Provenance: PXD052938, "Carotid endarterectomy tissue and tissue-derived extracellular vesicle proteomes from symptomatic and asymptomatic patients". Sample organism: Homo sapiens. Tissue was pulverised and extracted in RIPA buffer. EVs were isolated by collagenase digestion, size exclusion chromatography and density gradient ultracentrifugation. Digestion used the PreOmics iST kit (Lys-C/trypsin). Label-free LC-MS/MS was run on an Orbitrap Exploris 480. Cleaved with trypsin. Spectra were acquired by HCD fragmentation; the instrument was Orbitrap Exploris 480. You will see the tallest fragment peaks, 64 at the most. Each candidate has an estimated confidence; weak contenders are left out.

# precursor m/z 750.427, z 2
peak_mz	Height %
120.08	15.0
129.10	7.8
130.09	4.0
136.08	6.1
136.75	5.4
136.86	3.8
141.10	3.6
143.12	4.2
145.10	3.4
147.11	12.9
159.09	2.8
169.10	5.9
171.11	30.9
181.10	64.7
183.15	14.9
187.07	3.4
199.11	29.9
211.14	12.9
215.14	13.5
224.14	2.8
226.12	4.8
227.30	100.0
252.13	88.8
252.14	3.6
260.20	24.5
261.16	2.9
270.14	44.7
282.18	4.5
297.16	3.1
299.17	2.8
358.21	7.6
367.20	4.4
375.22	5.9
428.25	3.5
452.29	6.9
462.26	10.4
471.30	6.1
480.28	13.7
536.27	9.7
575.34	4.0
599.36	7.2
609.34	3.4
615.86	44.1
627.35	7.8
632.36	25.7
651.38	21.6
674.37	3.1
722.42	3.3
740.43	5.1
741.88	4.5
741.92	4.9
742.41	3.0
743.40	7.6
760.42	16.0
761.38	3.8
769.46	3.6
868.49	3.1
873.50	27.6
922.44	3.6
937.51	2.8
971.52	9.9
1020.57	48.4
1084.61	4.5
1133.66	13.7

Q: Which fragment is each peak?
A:
y(1): 147.11
y(2): 260.20
y(3): 375.22
y(4): 462.26
y(5): 575.34
y(6): 632.36
y(7): 760.42
y(8): 873.50
y(9): 1020.57
y(10): 1133.66
y(11)^2: 615.86
y(12)^2: 651.38
b(2): 199.11
b(3): 270.14
b(4): 367.20
b(5): 480.28
b(6): 627.35
b(7): 740.43
b(8): 868.49
y(1)-H2O: 129.10
y(1)-NH3: 130.09
y(7)-H2O: 742.41
y(7)-NH3: 743.40
y(8)-H2O^2: 428.25
b(2)-H2O: 181.10
b(3)-H2O: 252.13
b(6)-H2O: 609.34
b(7)-H2O: 722.42
a(2): 171.11
a(5): 452.29
a(6): 599.36
precursor-NH3^2: 741.92
int(AP-CO): 141.10
int(AP): 169.10
int(PI-CO): 183.15
int(PI): 211.14
int(IF): 261.16
int(API): 282.18
int(LQG): 299.17
int(PIF): 358.21
int(PIFL): 471.30
Imm-F: 120.08

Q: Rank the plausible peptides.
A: PTAPIFLQGLSDLK
Match confidence: confident

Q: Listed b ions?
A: b2, b3, b4, b5, b6, b7 and b8.

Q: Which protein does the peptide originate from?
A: Myosin light chain kinase, smooth muscle (MYLK, Q15746), residues 620 to 633.